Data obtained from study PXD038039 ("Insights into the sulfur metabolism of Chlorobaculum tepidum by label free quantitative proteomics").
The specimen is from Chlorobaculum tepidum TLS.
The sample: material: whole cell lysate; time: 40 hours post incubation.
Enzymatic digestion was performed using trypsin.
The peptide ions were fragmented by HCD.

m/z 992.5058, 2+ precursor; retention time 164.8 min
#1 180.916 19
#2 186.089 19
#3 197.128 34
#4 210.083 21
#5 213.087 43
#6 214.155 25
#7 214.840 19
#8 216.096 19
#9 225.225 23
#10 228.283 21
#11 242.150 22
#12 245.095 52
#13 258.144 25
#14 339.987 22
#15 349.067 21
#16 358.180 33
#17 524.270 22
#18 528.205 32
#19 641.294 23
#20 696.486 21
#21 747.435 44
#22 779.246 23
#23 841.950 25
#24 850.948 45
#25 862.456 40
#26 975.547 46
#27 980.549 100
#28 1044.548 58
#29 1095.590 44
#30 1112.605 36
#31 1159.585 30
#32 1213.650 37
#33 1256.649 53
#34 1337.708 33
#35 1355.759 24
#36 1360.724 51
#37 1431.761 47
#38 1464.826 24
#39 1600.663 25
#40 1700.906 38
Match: DPAPATAFTHLDATTVLSR 99%
Modified residues: none
Elemental formula: C87H138N24O29
Calculated mass: 1983.0062 Da
Mass error: -4.6 ppm
Cleavages seen: 9 of 18
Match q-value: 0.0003
Protein match: ATP synthase subunit beta 2 (atpD2, Q8KAC9)
Organism: Chlorobaculum tepidum
Observed mass: 1982.997 Da
Peptide ends: one end was not made by the enzyme
Stretches of unproven order: D1-P2, P4-T6, A13-R19
Fragment annotation:
#1 180.916 19 "?"
#2 186.089 19 "?"
#3 197.128 34 "?"
#4 210.083 21 "?"
#5 213.087 43 "b2"
#6 214.155 25 "?"
#7 214.840 19 "?"
#8 216.096 19 "?"
#9 225.225 23 "?"
#10 228.283 21 "?"
#11 242.150 22 "?"
#12 245.095 52 "?"
#13 258.144 25 "?"
#14 339.987 22 "?"
#15 349.067 21 "?"
#16 358.180 33 "?"
#17 524.270 22 "?"
#18 528.205 32 "?"
#19 641.294 23 "?"
#20 696.486 21 "?"
#21 747.435 44 "y7"
#22 779.246 23 "?"
#23 841.950 25 "y16-H2O^2"
#24 850.948 45 "y16^2"
#25 862.456 40 "y8"
#26 975.547 46 "y9"
#27 980.549 100 "?"
#28 1044.548 58 "?"
#29 1095.590 44 "y10-NH3"
#30 1112.605 36 "y10"
#31 1159.585 30 "?"
#32 1213.650 37 "y11"
#33 1256.649 53 "?"
#34 1337.708 33 "?"
#35 1355.759 24 "?"
#36 1360.724 51 "y12"
#37 1431.761 47 "y13"
#38 1464.826 24 "?"
#39 1600.663 25 "?"
#40 1700.906 38 "y16"